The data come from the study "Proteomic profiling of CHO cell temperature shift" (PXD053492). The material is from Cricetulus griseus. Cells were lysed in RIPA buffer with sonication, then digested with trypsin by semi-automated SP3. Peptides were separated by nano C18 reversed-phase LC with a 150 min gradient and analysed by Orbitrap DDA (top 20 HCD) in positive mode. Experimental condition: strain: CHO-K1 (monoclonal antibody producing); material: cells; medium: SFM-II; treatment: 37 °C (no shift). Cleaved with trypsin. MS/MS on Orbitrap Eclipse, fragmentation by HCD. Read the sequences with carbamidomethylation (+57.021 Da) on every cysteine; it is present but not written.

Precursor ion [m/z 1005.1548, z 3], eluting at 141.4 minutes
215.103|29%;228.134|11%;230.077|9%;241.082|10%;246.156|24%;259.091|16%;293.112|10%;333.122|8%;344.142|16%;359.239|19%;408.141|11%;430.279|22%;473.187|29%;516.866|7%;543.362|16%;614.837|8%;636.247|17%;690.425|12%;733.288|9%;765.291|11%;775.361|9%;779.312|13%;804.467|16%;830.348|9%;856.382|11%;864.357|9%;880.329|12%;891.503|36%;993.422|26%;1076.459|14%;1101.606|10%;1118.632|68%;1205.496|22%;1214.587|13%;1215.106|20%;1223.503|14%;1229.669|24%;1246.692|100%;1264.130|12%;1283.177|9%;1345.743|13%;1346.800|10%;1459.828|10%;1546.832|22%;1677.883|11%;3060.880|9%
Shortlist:
1) DVEEYEDLTEIMSNVQLNSNFLALAR: 99%
Modified residues: none; Elemental formula: C130H205N33O47S; Theoretical neutral mass: 3012.4386 Da; Backbone bonds with an ion: 21 of 25
Matched peaks:
215.103|29% (b2+);228.134|11% (internal-VQ);230.077|9% (n/a);241.082|10% (internal-EE-H2O);246.156|24% (y2+);259.091|16% (internal-EE);293.112|10% (internal-EY);333.122|8% (internal-MSN);344.142|16% (b3+);359.239|19% (y3+);408.141|11% (internal-YED);430.279|22% (y4+);473.187|29% (b4+);516.866|7% (n/a);543.362|16% (y5+);614.837|8% (y11-H2O++);636.247|17% (b5+);690.425|12% (y6+);733.288|9% (n/a);765.291|11% (b6+);775.361|9% (n/a);779.312|13% (n/a);804.467|16% (y7+);830.348|9% (n/a);856.382|11% (n/a);864.357|9% (n/a);880.329|12% (b7+);891.503|36% (y8+);993.422|26% (b8+);1076.459|14% (b9-H2O+);1101.606|10% (y10-NH3+);1118.632|68% (y10+);1205.496|22% (b10-H2O+);1214.587|13% (n/a);1215.106|20% (n/a);1223.503|14% (b10+);1229.669|24% (y11-NH3+);1246.692|100% (y11+);1264.130|12% (n/a);1283.177|9% (n/a);1345.743|13% (y12+);1346.800|10% (n/a);1459.828|10% (y13+);1546.832|22% (y14+);1677.883|11% (y15+);3060.880|9% (n/a)